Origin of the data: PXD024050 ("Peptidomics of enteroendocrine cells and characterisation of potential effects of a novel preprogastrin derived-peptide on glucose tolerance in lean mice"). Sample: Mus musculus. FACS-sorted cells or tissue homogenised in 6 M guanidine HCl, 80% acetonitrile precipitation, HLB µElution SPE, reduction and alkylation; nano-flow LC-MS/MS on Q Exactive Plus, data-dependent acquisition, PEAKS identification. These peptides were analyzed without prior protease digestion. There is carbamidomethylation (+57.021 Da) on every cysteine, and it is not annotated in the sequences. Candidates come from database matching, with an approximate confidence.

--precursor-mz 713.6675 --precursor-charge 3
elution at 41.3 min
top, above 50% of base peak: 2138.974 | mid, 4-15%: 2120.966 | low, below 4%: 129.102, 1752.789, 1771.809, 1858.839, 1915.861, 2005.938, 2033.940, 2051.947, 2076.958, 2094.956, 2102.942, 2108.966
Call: [+42.0106]-STRSVSSSSYRRMFGGSGTS [60%]
Measured neutral mass: 2137.981 Da
Fragment assignments: y17 = 1752.789, b19 = 2033.940, b16-NH3 = 1771.809, b17-NH3 = 1858.839, b18-NH3 = 1915.861, a19 = 2005.938